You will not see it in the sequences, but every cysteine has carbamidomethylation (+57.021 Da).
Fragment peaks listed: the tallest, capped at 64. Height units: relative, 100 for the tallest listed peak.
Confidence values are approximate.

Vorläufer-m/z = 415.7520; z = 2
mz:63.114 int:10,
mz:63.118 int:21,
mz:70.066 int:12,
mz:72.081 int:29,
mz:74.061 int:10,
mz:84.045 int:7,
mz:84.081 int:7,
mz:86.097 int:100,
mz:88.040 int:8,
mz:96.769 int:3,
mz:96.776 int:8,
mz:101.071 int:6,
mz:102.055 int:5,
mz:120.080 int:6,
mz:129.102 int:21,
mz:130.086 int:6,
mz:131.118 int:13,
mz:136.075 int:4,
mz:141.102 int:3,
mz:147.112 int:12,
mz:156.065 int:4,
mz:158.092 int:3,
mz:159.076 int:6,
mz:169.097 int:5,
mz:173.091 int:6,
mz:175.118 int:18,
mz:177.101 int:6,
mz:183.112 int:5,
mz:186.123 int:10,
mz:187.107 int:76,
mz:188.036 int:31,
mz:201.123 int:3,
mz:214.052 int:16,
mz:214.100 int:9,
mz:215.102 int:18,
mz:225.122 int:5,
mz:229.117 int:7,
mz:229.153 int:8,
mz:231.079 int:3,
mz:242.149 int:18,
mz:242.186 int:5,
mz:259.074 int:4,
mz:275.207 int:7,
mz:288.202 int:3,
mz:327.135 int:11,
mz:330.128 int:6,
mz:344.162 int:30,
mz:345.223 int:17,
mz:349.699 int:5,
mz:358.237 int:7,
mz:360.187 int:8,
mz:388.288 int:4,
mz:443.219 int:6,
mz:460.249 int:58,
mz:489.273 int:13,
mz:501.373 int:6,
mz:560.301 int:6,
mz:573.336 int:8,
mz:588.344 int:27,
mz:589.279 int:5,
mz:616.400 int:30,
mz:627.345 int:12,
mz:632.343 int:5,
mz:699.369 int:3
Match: DVDLLKK, probability 0.99
Formula: C37H67N9O12
Theoretical neutral mass: 829.4909 Da
Error: -1.8 ppm
Cleavages seen: 6 of 6
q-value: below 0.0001
Precursor neutral mass: 829.489 Da
Residues whose order the peaks leave open: none
Peak assignments: imm V 72.08, imm K-NH3 84.08, imm L/I 86.10, a1 88.04, y1-H2O 129.10, y1-NH3 130.09, y1 147.11, a2 187.11, b2 215.10, y2 275.21, b3 330.13, y6^2 358.24, y3 388.29, y4 501.37, y5 616.40

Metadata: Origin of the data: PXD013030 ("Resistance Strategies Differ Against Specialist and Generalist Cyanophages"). Recorded for this sample: organism: Synechococcus; treatment: cyanophage infection. Proteins were subjected to digestion with trypsin. Mass spectrometer: Q Exactive. Fragmentation method: HCD.